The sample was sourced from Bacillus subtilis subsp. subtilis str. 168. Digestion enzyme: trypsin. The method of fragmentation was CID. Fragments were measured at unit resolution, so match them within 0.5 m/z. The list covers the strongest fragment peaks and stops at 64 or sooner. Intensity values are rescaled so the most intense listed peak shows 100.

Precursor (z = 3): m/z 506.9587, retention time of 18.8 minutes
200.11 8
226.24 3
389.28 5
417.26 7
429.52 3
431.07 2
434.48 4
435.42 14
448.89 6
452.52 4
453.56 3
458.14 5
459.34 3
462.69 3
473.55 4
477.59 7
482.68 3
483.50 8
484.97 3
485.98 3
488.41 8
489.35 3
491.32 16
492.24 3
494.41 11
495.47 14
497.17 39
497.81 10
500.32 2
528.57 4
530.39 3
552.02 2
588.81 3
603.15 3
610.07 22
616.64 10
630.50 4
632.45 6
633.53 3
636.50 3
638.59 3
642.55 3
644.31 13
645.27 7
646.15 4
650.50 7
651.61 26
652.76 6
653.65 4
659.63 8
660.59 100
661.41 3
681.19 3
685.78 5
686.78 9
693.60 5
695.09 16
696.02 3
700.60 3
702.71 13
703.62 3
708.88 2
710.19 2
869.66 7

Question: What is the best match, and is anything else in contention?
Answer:
- AKTYSVPKNIIER [0.99]

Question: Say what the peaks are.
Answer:
b2 200.11
y3 417.26
y7^2 435.42
y12^3 483.50
b9^2 495.47
y4 530.39
y10^2 610.07
y5 644.31
y5 M+1 645.27
b6 650.50
y11-H2O^2 651.61
y11^2 660.59
y7 869.66